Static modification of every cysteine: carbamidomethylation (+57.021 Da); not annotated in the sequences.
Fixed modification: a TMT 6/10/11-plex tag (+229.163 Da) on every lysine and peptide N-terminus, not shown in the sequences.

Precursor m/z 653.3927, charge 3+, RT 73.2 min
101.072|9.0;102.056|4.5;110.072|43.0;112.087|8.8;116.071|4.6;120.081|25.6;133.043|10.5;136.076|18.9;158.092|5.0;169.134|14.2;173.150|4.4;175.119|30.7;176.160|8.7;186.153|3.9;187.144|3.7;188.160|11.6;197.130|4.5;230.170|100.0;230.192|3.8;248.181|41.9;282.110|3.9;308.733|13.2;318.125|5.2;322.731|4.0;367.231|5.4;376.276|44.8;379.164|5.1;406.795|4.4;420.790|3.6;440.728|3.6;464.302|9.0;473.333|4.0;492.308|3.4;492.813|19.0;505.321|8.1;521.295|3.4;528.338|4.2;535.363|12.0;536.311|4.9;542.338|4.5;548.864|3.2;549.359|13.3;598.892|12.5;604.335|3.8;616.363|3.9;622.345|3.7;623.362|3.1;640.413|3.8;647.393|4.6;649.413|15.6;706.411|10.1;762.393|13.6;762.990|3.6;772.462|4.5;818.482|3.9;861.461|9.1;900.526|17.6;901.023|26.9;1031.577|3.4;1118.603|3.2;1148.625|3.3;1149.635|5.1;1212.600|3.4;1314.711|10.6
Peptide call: GKPVSGLVTINVCR
Match confidence: high, 99%
Modified residues: only the fixed ones
Intensity explained: 41%
Bonds covered: 9 of 13
Protein's organism: Felis catus
Precursor neutral mass: 1957.156 Da
Termini: one end was not made by the enzyme
Order not shown by the fragments: G1-K2, P3-V4, I10-N11, V12-C13
Ion assignments:
m/z 112.087: imm(R-NH3)
m/z 133.043: imm(C(cam))
m/z 158.092: y1-NH3
m/z 175.119: y1
m/z 230.170: cleaved tag
m/z 318.125: y2-NH3
m/z 322.731: b2++
m/z 420.790: b4++
m/z 464.302: b5++
m/z 492.813: b6++
m/z 549.359: b7++
m/z 598.892: b8++
m/z 640.413: b9-H2O++
m/z 647.393: p-H2O+++
m/z 649.413: b9++
m/z 762.393: y6
m/z 762.990: b11++
m/z 861.461: y7
m/z 1031.577: y9
m/z 1118.603: y10
m/z 1314.711: y12

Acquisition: The sample material stems from Felis catus. Experimental condition: material: serum. The digest was prepared with trypsin. Spectra from Q Exactive.